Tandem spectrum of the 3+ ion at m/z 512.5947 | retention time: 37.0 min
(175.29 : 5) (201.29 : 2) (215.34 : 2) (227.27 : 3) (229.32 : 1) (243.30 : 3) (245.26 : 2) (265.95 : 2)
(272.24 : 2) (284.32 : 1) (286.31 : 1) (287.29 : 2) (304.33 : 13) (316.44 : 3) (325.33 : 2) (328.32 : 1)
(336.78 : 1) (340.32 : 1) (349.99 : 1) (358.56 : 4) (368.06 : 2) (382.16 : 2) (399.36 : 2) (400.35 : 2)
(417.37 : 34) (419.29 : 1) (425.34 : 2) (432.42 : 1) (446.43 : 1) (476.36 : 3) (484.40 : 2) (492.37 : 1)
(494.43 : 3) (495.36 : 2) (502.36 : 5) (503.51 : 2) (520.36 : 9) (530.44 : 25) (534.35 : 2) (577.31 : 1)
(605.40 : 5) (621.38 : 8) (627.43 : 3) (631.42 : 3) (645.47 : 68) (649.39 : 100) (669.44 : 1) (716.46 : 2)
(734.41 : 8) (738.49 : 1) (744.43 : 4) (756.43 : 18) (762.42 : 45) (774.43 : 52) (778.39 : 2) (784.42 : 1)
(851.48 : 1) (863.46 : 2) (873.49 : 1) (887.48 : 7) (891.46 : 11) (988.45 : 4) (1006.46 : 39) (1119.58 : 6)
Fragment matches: 649.39 b5 | 645.47 y5 | 774.43 y6 | 762.42 b6 | 1006.46 b8 | 417.37 y3 | 530.44 y4 | 756.43 y6-H2O | 304.33 y2 | 891.46 b7 | 520.36 b4 | 621.38 a5 | 887.48 y7 | 1119.58 b9 | 175.29 y1 | 502.36 b4-H2O | 744.43 b6-H2O | 988.45 b8-H2O | 631.42 b5-H2O | 627.43 y5-H2O | 399.36 y3-H2O | 265.95 y4²⁺ | 287.29 y2-NH3 | 503.51 b4-H2O M+1
ID: DRFTEIEDLIER
Chance of being right: 0.99
Modified residues: none
Chemical formula: C66H106N18O24
Calculated mass: 1534.7627 Da
Intensity explained: 85%
Bond coverage: 8 of 11
Measured neutral mass: 1534.762 Da
Order taken from the database: D1-T4

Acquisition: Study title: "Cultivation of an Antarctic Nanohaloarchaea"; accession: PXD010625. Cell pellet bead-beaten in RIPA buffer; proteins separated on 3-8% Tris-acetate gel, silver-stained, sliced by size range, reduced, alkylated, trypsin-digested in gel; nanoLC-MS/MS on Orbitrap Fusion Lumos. Cleaved with trypsin. The experiment used Orbitrap Fusion Lumos as its mass spectrometer. Fragment tolerance: 0.5 m/z.